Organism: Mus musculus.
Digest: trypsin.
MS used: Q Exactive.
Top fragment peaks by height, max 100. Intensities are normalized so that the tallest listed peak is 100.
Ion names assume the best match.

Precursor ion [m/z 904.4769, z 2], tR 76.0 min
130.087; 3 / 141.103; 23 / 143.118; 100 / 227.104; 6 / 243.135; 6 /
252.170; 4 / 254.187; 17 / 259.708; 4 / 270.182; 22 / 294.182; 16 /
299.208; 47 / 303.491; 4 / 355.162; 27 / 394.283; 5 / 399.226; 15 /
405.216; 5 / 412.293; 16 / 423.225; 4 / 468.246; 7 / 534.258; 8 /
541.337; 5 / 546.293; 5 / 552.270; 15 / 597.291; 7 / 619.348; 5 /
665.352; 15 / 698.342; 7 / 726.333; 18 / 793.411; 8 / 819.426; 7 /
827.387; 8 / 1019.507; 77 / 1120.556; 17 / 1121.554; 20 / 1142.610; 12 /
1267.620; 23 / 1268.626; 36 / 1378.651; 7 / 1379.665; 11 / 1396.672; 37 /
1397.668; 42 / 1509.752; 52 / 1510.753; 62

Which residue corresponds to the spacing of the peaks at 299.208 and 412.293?
The separation is 113.085, consistent with leucine or isoleucine (L/I) at residue mass 113.084.

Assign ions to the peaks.
294.182 → y2 +FK
423.225 → y3 +E
552.270 → y4 +E
665.352 → y5 +I
793.411 → y6 +Q
1019.507 → y8 +PE
1120.556 → y9 +T
1267.620 → y10 +F
1396.672 → y11 +E
1509.752 → y12 +I
819.426 → y13 2+ +K
299.208 → b2 +[+57.0215]-IK
412.293 → b3 +I
541.337 → b4 +E
130.087 → y1-NH3
405.216 → y3-H2O
534.258 → y4-H2O
1378.651 → y11-H2O
394.283 → b3-H2O
143.118 → a1
227.104 → PE internal
243.135 → IE internal
355.162 → PEQ internal
468.246 → PEQI internal
597.291 → PEQIE internal
726.333 → PEQIEE internal
1121.554 → y9 iso1
1379.665 → y11-H2O iso1
1397.668 → y11 iso1
1510.753 → y12 iso1

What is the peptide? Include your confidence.
[+57.0215]-IKIEFTPEQIEEFK
Confidence: high

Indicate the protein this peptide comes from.
Myosin light chain 3 (Myl3, P09542), residues 51 to 64.

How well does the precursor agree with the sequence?
We calculate m/z 904.4775, so the error is -0.6 ppm.

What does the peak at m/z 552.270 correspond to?
m/z 552.270 corresponds to y4, i.e. the last 4 residues (EEFK), charge 1+.